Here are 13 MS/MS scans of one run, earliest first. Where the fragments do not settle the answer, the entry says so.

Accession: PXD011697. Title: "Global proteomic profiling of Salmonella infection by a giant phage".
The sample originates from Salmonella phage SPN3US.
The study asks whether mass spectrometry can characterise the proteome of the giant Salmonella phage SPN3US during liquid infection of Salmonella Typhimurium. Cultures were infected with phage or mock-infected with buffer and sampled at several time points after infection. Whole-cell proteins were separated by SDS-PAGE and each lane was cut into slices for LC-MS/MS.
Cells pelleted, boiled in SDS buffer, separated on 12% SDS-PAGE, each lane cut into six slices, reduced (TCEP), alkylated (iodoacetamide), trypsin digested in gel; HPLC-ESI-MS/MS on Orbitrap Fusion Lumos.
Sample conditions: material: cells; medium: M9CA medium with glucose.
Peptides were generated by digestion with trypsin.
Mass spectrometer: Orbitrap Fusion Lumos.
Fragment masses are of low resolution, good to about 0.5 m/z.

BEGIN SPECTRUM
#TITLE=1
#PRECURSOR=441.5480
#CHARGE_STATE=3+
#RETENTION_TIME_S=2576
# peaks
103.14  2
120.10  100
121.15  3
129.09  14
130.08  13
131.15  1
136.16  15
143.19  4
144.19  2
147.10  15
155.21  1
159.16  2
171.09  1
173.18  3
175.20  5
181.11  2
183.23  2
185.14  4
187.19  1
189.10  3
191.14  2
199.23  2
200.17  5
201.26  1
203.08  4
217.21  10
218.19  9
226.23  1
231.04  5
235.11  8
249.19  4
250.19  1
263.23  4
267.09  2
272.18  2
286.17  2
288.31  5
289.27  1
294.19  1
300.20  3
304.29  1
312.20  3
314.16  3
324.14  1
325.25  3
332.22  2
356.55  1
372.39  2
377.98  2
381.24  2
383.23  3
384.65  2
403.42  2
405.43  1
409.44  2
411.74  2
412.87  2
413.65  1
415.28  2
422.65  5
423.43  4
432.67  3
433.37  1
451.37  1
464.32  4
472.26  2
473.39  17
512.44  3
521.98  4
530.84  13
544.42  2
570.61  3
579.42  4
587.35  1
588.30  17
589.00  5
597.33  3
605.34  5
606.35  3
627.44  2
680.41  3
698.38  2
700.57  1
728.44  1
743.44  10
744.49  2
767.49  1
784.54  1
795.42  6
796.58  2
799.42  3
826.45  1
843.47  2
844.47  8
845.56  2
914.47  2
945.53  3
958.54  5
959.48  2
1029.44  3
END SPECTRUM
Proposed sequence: FDDTTGK(me)YYAK, good, 85%
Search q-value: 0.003
Ions assigned:
- imm(F), 120.10
- y1-H2O, 129.09
- imm(Y), 136.16
- y1, 147.10
- y2-H2O, 200.17
- a2, 235.11
- b2, 263.23
- y6^2+, 372.39
- y3, 381.24
- y8^2+, 473.39
- y9^2+, 530.84
- y10^2+, 588.30
- y6, 743.44
- y6 M+1, 744.49
- y7, 844.47
- y7 M+1, 845.56
- y8, 945.53

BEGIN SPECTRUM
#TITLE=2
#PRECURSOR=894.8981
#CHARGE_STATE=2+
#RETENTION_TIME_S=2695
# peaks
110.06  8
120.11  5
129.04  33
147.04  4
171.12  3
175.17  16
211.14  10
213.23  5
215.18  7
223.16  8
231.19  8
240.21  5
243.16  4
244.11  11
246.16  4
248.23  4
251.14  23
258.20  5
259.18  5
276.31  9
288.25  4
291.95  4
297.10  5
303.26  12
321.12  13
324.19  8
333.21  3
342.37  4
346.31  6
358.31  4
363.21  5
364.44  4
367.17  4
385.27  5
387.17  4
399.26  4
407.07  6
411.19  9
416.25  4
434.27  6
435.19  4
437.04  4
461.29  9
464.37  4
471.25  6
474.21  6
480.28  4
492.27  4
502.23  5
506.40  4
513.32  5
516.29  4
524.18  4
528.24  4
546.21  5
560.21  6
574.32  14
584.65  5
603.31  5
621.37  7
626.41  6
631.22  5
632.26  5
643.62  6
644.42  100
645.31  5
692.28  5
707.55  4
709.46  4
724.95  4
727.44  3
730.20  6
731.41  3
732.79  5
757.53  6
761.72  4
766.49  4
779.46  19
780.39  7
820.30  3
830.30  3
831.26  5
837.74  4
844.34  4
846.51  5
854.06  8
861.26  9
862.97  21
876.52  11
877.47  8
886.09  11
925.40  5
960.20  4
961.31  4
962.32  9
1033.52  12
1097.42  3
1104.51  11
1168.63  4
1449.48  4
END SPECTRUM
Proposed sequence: KFSEEAATW(diox)M(ox)QEQR, good, 90%
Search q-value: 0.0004
Ions assigned:
- imm(F), 120.11
- y1, 175.17
- a2, 248.23
- b2-H2O, 258.20
- b2-NH3, 259.18
- b2, 276.31
- y2, 303.26
- b3-NH3, 346.31
- b3, 363.21
- a4, 464.37
- b4-H2O, 474.21
- b4, 492.27
- y4, 560.21
- b5-H2O, 603.31
- b5, 621.37
- b6, 692.28
- y5, 707.55
- b8-H2O, 846.51
- parent-H2O^2+, 886.09
- y6, 925.40
- y8, 1097.42
- y9, 1168.63

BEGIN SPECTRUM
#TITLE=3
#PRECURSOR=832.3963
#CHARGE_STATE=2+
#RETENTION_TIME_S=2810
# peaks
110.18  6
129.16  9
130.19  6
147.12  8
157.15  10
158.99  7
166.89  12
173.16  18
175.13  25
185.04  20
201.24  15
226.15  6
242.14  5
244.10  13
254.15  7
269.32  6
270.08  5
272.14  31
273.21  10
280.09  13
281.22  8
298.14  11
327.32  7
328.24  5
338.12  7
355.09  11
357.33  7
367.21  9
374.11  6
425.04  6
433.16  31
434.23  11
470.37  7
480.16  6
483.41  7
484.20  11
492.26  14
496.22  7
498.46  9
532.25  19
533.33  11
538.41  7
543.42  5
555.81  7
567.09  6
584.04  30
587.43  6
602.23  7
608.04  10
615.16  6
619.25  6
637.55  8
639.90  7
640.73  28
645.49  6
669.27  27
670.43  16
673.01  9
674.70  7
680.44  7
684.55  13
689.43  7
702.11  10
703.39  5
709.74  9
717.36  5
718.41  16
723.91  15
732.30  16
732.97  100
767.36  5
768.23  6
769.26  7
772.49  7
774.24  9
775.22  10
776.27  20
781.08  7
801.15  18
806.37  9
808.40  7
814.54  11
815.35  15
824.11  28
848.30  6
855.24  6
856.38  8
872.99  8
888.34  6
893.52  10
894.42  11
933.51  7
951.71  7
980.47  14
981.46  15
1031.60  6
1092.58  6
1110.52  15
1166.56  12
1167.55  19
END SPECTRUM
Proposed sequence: not identified

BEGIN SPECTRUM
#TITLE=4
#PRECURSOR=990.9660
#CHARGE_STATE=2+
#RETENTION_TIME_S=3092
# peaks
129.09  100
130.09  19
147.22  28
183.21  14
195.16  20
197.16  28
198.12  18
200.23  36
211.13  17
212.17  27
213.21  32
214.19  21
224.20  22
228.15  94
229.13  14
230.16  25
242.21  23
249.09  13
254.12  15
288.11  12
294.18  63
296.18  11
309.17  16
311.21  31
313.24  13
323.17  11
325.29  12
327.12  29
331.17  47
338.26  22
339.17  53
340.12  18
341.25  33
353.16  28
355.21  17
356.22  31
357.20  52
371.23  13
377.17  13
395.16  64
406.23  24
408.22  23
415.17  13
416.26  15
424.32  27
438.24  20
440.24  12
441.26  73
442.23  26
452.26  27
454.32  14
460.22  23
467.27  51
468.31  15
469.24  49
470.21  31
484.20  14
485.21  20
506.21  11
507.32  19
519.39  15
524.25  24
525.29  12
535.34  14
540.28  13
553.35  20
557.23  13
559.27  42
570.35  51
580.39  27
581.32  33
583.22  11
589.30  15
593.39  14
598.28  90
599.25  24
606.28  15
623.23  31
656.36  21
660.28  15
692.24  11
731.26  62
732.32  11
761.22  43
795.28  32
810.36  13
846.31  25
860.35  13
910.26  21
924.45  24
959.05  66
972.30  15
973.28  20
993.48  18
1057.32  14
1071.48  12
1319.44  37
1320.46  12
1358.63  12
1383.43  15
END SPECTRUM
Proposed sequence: KLNIEPNDFN(deam)GDVETM(ox)K, firm, 98%
Source protein: Uncharacterized protein (SPN3US_0029, G5DEC2)
Ions assigned:
- y1-H2O, 129.09
- b2-H2O, 224.20
- b2, 242.21
- y2, 294.18
- b3-NH3, 339.17
- b3, 356.22
- y3-H2O, 377.17
- y3, 395.16
- a4, 441.26
- b4-NH3, 452.26
- b4, 469.24
- y4-H2O, 506.21
- y4, 524.25
- b5-NH3, 581.32
- b5, 598.28
- b5 M+1, 599.25
- y5, 623.23
- y12^2+, 692.24
- y7, 795.28
- y8, 910.26
- b8, 924.45
- y9, 1057.32
- b9, 1071.48
- b12, 1358.63
- y12, 1383.43

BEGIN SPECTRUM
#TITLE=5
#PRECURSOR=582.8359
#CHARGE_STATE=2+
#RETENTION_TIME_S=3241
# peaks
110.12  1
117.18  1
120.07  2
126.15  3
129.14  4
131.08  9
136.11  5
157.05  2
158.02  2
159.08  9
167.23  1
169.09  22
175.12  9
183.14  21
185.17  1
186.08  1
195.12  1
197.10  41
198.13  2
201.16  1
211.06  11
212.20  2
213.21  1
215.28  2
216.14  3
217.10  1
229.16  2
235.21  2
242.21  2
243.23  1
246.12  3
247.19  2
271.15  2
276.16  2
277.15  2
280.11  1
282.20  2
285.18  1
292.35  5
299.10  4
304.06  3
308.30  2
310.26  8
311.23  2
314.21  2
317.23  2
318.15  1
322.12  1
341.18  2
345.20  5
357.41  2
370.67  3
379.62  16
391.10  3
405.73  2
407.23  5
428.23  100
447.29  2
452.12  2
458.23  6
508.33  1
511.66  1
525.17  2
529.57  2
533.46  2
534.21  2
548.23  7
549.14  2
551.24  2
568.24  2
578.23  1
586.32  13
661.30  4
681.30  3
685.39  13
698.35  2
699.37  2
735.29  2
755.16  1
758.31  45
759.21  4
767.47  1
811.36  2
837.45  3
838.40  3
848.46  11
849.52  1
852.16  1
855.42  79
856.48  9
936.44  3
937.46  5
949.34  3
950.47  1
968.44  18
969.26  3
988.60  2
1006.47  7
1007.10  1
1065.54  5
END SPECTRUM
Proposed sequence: VPLPPLTEE(me)R, tentative, 50% / VPLPPLTE(me)ER, tentative, 40%
Same sequence; the site is what is uncertain.
Ions assigned (best match):
- y1-H2O, 157.05
- a2, 169.09
- y1, 175.12
- b2, 197.10
- a3, 282.20
- b3, 310.26
- y6^2+, 379.62
- b4, 407.23
- y7^2+, 428.23
- y3, 447.29
- y9^2+, 533.46
- y4, 548.23
- y4 M+1, 549.14
- y5, 661.30
- y6, 758.31
- y6 M+1, 759.21
- y7-H2O, 837.45
- y7, 855.42
- y7 M+1, 856.48
- y8, 968.44
- y8 M+1, 969.26
- y9, 1065.54

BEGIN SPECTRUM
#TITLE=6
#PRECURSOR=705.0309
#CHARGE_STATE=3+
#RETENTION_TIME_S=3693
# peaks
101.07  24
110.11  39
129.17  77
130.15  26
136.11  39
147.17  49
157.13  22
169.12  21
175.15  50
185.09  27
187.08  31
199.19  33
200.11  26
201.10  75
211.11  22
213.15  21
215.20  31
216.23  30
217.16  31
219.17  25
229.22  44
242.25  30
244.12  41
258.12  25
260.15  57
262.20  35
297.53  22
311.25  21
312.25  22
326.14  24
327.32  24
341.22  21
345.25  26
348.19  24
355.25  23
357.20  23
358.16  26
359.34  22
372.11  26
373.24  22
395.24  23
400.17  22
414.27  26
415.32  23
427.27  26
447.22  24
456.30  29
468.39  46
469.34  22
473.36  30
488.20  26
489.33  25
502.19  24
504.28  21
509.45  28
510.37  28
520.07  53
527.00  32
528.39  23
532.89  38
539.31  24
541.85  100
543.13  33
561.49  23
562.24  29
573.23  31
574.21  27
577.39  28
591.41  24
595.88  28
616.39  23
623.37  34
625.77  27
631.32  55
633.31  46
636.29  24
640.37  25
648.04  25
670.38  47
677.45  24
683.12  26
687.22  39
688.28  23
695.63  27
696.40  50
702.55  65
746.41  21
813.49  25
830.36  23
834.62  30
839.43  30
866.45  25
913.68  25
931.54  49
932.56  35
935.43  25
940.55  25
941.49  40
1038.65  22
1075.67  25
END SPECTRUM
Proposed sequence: KLENHLAEM(ox)VTQANEQLK as its M+1 isotope, firm, 98%
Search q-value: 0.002
Ions assigned:
- a1, 101.07
- imm(H), 110.11
- y1-H2O, 129.17
- y1, 147.17
- b2, 242.25
- y2, 260.15
- b8^2+ or b4-NH3, 468.39
- b14^3+ or b9-H2O^2+, 532.89
- b9^2+, 541.85
- b10^2+, 591.41
- y5, 631.32
- y6, 702.55
- y7-NH3, 813.49
- y7, 830.36
- y8, 931.54
- y8 M+1, 932.56
- b8, 935.43

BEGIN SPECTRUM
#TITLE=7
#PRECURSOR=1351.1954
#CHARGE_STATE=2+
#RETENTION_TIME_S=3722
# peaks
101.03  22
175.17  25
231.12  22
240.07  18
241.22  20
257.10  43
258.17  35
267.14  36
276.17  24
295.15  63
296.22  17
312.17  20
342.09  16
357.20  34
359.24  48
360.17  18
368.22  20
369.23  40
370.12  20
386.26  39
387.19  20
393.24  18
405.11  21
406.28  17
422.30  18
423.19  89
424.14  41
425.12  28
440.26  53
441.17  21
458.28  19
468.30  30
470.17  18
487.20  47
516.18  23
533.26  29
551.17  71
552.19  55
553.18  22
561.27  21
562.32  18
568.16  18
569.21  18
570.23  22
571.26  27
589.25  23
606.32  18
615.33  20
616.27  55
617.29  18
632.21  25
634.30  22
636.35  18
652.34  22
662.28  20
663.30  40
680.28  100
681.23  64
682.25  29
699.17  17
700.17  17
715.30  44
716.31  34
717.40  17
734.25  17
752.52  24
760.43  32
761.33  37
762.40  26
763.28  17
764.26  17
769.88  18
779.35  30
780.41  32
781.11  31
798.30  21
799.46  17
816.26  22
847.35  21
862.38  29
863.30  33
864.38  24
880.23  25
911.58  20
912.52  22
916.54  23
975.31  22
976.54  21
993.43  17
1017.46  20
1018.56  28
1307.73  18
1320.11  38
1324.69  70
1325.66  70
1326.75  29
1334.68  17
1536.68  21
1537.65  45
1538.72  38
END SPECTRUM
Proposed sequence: M(ox)FQQEVTITAPN(deam)GLHTRPAAQFVK, good, 90%
Ions assigned:
- a2, 267.14
- b2, 295.15
- y3, 393.24
- b3-H2O, 405.11
- b3, 423.19
- b4-H2O, 533.26
- b4, 551.17
- a5, 652.34
- b5-H2O, 662.28
- y6, 663.30
- b5, 680.28
- y7, 760.43
- b6-H2O, 761.33
- b6, 779.35
- b7-H2O, 862.38
- b7-NH3, 863.30
- b7-NH3 M+1, 864.38
- b7, 880.23
- y17^2+, 911.58
- y8, 916.54
- b8, 993.43
- y9, 1017.46
- y12-NH3, 1307.73
- y12, 1324.69
- y12 M+1, 1325.66
- y14, 1536.68

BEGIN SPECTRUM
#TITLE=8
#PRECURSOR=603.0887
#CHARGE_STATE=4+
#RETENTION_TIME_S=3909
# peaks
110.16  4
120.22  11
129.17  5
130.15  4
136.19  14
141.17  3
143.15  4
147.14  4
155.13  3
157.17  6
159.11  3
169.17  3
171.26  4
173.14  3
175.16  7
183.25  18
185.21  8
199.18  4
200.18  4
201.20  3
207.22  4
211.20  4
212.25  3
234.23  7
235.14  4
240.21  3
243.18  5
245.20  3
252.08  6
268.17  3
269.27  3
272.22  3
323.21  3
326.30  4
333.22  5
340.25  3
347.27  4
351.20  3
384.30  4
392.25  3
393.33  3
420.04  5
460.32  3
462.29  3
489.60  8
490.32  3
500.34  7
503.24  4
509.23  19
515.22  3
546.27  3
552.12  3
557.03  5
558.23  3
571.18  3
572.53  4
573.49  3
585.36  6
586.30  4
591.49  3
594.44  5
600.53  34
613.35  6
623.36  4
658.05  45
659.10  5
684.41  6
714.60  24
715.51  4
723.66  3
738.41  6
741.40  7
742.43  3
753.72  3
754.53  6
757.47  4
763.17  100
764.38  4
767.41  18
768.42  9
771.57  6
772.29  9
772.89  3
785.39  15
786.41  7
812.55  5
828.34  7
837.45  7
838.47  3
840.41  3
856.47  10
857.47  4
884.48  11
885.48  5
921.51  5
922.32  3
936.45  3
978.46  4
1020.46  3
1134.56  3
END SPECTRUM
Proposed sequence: TRLEIATVPLDSGARPVLGEASR as its M+1 isotope, firm, 99%
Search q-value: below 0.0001
Ions assigned:
- y1, 175.16
- y3, 333.22
- y4, 462.29
- b4, 500.34
- y15^3+, 509.23
- y12^2+, 600.53
- b5, 613.35
- y13^2+, 658.05
- b6, 684.41
- y14^2+, 714.60
- y15^2+, 763.17
- b7-H2O, 767.41
- b7, 785.39
- b7 M+1, 786.41
- y8, 828.34
- a8, 856.47
- b8, 884.48
- b8 M+1, 885.48

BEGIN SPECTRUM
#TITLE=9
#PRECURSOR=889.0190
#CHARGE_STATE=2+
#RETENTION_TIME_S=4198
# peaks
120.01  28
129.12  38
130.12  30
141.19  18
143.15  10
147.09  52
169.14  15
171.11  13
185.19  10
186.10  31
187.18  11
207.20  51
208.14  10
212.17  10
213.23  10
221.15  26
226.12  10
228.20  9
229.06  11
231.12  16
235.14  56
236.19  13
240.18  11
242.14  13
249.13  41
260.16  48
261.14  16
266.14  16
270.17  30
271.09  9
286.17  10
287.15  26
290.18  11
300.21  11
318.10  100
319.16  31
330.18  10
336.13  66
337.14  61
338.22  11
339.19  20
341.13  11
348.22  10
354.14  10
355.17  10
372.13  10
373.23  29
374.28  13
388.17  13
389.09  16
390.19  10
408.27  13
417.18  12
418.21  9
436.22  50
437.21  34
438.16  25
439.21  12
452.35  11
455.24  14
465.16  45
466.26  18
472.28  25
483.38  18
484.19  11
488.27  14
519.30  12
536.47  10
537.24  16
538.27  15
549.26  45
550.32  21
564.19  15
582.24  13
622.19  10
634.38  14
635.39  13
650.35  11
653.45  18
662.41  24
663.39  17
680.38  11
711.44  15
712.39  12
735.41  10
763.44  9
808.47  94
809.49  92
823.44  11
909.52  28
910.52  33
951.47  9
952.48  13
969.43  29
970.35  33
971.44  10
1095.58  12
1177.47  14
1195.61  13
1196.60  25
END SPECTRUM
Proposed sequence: SFTFVTK(cam)TPPAAVLLK, fair, 70%
Ions assigned:
- imm(F), 120.01
- y1-H2O, 129.12
- y1, 147.09
- a2, 207.20
- b2, 235.14
- y2-H2O, 242.14
- y2, 260.16
- b3-H2O, 318.10
- b3, 336.13
- y3, 373.23
- b4-H2O, 465.16
- b4-H2O M+1, 466.26
- y4, 472.28
- b5-H2O, 564.19
- b5, 582.24
- y7, 711.44
- y8, 808.47
- y9, 909.52
- b8-H2O, 951.47
- b8-NH3, 952.48
- b8, 969.43
- y11, 1195.61

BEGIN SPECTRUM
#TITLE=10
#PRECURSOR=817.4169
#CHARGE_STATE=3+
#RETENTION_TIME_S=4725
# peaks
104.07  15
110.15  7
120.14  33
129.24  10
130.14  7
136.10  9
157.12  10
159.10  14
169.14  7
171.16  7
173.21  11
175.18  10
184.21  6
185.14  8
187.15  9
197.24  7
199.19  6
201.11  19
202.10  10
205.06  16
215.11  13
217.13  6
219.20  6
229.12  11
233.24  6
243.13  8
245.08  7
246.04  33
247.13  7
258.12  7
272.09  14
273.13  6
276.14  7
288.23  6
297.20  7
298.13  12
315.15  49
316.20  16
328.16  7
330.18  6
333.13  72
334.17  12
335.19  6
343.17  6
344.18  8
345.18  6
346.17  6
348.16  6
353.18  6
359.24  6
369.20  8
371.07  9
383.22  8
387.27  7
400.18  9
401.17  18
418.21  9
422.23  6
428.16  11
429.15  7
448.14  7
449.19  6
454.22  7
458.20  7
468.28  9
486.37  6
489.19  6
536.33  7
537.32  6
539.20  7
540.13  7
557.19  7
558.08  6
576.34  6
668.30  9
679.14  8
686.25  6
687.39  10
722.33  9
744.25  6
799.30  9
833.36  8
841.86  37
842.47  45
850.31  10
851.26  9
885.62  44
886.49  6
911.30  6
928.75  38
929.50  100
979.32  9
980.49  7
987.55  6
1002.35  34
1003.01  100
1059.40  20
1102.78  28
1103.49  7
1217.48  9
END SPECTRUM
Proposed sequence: MNSLFSSPVLRPC(cam)QALLSDTGR as its M+1 isotope, good, 95%
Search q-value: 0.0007
Ions assigned:
- imm(M), 104.07
- imm(F), 120.14
- y1-H2O, 157.12
- y1, 175.18
- y2-NH3, 215.11
- b2-NH3, 229.12
- b2, 246.04
- b3-H2O or y3-H2O, 315.15
- y3 or b3, 333.13
- a4, 418.21
- b4-H2O, 428.16
- y4, 448.14
- y12^2+, 687.39
- y15^2+, 841.86
- y16^2+, 885.62
- y17^2+, 928.75
- y18^2+, 1003.01
- y20^2+, 1102.78
- y10-NH3, 1103.49
- y11, 1217.48

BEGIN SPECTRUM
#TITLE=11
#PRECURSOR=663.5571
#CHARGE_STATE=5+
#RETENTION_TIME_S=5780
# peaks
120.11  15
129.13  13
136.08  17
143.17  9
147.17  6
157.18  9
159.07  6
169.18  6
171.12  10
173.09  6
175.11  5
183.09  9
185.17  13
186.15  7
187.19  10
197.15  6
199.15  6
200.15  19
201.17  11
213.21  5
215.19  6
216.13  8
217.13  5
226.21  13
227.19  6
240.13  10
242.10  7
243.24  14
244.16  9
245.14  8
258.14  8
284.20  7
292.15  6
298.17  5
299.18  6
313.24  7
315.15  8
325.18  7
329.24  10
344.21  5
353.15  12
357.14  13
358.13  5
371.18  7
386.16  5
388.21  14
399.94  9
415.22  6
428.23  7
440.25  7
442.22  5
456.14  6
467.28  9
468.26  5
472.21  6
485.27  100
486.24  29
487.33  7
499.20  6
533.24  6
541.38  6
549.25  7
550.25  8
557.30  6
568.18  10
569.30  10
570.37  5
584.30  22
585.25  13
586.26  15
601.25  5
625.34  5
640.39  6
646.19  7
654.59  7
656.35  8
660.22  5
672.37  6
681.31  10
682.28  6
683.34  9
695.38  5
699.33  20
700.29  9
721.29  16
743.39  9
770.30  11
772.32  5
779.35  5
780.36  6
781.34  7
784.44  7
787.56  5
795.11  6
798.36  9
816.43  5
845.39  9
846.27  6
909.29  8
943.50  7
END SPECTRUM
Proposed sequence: EQISQLVAQYANEALSPKPFVAGTSVVPPSGK as its M+1 isotope, good, 90%
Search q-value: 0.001
Ions assigned:
- imm(F), 120.11
- imm(Y), 136.08
- y1, 147.17
- b2-H2O, 240.13
- y5^2+, 243.24
- b2, 258.14
- b3-H2O, 353.15
- y4, 388.21
- y5-H2O, 467.28
- y5, 485.27
- y5 M+1, 486.24
- b5-H2O, 568.18
- y6, 584.30
- b5, 586.26
- b6-H2O, 681.31
- y7, 683.34
- b6, 699.33
- b6 M+1, 700.29
- y8, 770.30
- b7-H2O, 780.36
- b7-NH3, 781.34
- y16^2+, 784.44
- b7, 798.36

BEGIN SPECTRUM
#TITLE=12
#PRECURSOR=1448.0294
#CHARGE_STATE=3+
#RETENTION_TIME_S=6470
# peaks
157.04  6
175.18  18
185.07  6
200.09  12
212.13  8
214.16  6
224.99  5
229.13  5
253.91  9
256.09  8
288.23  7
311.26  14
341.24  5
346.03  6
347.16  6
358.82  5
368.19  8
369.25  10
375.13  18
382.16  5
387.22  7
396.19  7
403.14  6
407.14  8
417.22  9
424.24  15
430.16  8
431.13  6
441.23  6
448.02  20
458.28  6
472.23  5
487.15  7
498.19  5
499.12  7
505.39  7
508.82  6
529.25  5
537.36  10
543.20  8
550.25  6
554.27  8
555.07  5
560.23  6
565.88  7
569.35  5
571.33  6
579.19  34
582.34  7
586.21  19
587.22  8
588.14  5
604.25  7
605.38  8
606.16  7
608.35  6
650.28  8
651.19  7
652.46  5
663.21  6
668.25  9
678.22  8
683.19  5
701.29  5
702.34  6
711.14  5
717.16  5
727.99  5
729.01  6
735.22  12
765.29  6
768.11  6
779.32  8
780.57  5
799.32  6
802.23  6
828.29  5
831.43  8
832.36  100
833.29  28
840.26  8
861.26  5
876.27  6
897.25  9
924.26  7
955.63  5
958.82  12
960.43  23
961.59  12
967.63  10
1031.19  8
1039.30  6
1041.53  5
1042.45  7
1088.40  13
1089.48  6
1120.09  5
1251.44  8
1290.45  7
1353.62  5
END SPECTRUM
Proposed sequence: QASVFAPNVLILDQNM(ox)TPSAFFPSSYFTYQQPGVMSADR as its M+1 isotope, tentative, 40% / Q(deam)ASVFAPNVLILDQNM(ox)TPSAFFPSSYFTYQQPGVMSADR, speculative, 30% / QASVFAPN(deam)VLILDQNM(ox)TPSAFFPSSYFTYQQPGVMSADR, speculative, 15%
The extra dalton could be deamidation or an isotope peak.
Ions assigned (best match):
- y1, 175.18
- b2, 200.09
- b4-H2O or y7^2+, 368.19
- b4-NH3, 369.25
- y4-H2O, 430.16
- y4, 448.02
- y5, 579.19
- b6-H2O, 586.21
- b6-H2O M+1, 587.22
- b6, 604.25
- y6, 678.22
- b7, 701.29
- y7, 735.22
- y8, 832.36
- y8 M+1, 833.29
- b9-NH3, 897.25
- y9, 960.43
- y9 M+1, 961.59
- y17^2+, 967.63
- y10, 1088.40
- y10 M+1, 1089.48
- y11, 1251.44

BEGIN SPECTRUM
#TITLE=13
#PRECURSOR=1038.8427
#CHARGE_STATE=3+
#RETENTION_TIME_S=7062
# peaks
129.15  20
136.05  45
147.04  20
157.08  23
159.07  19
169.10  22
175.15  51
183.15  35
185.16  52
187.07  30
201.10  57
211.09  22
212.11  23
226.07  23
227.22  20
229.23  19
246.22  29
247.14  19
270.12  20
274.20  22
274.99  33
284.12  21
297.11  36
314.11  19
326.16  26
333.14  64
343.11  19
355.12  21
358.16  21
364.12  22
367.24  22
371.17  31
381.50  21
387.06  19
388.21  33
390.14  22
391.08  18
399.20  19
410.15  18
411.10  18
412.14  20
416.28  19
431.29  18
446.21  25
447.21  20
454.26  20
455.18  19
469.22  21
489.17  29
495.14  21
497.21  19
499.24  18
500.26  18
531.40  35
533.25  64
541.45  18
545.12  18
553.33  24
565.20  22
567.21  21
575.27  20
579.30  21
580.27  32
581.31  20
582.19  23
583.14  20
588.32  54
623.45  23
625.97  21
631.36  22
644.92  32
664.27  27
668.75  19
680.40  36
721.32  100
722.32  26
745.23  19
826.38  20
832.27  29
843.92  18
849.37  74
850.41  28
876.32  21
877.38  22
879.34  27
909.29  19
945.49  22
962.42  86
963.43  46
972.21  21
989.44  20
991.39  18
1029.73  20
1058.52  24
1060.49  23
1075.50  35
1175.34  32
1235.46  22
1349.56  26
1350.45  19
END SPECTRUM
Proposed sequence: GEIPAHC(cam)NPQALAEYINC(cam)ILQGMSISAR as its M+1 isotope, firm, 98%
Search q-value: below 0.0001
Ions assigned:
- imm(Y), 136.05
- y1-H2O, 157.08
- a2, 159.07
- y1, 175.15
- b2, 187.07
- y2, 246.22
- y3, 333.14
- y4, 446.21
- y5, 533.25
- b11^2+, 588.32
- b12^2+, 644.92
- y6, 664.27
- b13^2+, 680.40
- y7, 721.32
- y7 M+1, 722.32
- b15^2+, 826.38
- y8, 849.37
- y8 M+1, 850.41
- b8, 879.34
- y9, 962.42
- y9 M+1, 963.43
- y10-NH3, 1058.52
- y10, 1075.50
- y21^2+ or b11, 1175.34
- y11, 1235.46
- y12, 1349.56
- y12 M+1, 1350.45